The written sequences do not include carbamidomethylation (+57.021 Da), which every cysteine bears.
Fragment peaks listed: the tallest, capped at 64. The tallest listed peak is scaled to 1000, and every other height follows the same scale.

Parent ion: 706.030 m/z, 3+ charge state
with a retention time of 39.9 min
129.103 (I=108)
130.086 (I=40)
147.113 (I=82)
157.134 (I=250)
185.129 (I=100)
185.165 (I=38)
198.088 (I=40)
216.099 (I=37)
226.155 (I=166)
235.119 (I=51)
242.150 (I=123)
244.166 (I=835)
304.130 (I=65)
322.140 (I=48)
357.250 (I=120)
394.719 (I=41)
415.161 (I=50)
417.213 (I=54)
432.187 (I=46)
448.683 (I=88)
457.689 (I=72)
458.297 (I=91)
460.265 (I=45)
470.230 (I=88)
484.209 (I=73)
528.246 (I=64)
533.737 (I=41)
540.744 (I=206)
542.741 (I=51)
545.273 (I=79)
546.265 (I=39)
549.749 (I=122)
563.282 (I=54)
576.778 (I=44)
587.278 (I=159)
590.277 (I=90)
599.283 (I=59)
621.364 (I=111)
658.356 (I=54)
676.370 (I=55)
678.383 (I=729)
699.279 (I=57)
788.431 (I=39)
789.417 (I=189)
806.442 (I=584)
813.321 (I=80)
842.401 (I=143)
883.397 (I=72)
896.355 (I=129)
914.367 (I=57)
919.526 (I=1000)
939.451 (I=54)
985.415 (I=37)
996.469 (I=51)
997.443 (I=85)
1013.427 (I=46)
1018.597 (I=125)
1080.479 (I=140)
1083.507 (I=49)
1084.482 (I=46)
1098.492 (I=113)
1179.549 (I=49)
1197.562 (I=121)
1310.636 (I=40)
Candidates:
#1 AIPHM[Oxidation]TSENTVLQGYTIPK [near certain, 99%]
Modifications: oxidation on M5
Chemical formula: C93H150N24O30S
Theoretical neutral mass: 2115.0670 Da
Matched intensity: 77%
Bond coverage: 12 of 18
Organism: Homo sapiens
Precursor neutral mass: 2115.068 Da
Order not fixed by the main ion series: A1-I2, P3-E8
Fragment annotation:
147.113,y_1
244.166,y_2
357.250,y_3
458.297,y_4
621.364,y_5
678.383,y_6
806.442,y_7
919.526,y_8
460.265,y_8^2
1018.597,y_9
185.129,b_2
883.397,b_8
997.443,b_9
1098.492,b_10
549.749,b_10^2
1197.562,b_11
599.283,b_11^2
1310.636,b_12
129.103,y_1-H2O
130.086,y_1-NH3
226.155,y_2-H2O
788.431,y_7-H2O
789.417,y_7-NH3
394.719,y_7-H2O^2
1080.479,b_10-H2O
540.744,b_10-H2O^2
1179.549,b_11-H2O
590.277,b_11-H2O^2
157.134,a_2
198.088,int NT-H2O
216.099,int NT
235.119,int PH
242.150,int LQ
304.130,int GYT-H2O
322.140,int GYT
699.279,int PHM[Oxidation]TSE
Apparently also in the isolation window: SAFGLTDDQVSGPPSAPAEDR, charge 3, m/z 706.33; its peaks: y_5 587.278, y_8 842.401, y_9 939.451, y_11 1083.507

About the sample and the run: This sample is of Homo sapiens origin. Fragmentation type: HCD.